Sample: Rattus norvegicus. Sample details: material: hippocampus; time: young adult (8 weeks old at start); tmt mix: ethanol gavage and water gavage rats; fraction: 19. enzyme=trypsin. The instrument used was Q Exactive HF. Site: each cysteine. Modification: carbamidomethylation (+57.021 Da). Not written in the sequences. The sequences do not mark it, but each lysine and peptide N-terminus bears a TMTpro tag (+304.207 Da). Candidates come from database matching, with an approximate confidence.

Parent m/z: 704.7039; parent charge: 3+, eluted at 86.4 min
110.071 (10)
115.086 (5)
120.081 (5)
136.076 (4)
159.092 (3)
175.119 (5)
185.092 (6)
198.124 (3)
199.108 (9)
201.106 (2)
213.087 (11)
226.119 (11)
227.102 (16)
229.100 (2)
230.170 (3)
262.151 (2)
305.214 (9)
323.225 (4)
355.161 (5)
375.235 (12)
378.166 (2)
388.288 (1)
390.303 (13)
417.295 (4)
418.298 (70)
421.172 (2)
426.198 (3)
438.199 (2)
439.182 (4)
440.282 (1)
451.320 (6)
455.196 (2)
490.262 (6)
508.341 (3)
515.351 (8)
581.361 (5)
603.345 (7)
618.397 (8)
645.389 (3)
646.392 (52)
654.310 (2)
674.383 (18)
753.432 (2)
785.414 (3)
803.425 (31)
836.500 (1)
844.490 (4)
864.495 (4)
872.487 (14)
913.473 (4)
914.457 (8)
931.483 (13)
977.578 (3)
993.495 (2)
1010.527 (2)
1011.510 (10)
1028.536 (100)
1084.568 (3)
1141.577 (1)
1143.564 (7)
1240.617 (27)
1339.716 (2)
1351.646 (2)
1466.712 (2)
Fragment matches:
  175.12 y1
  185.09 int PD-CO
  198.12 int PQ-CO
  199.11 int PE-CO
  201.11 int PM-CO
  213.09 int PD
  226.12 int PQ
  227.10 int PE
  229.10 int PM
  262.15 y2
  305.21 intact tag
  355.16 int PQE
  375.24 y3
  390.30 a1
  418.30 b1
  426.20 int PQEA
  438.20 int PDPQ
  439.18 int PEPD
  455.20 int PMPE
  490.26 y4
  515.35 b2
  603.35 y5
  618.40 a3
  646.39 b3
  654.31 int PQEALD
  674.38 y6
  785.41 y7-H2O
  803.43 y7
  844.49 a5
  872.49 b5
  913.47 y8-H2O
  914.46 y8-NH3
  931.48 y8
  1010.53 y9-H2O
  1011.51 y9-NH3
  1028.54 y9
  1084.57 b7
  1143.56 y10
  1240.62 y11
  1351.65 y12-H2O
  1466.71 y13
ID: IPMPEPDPQEALDLSR (confident)
Modifications: only the fixed ones
Formula: C86[13C]7H151N21[15N]2O30S
Theoretical neutral mass: 2111.0893 Da
Precursor mass error: +0.2 ppm
Explained intensity: 87%
Cleavages seen: 14 of 15
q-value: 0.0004
Order not fixed by the main ion series: P4-E5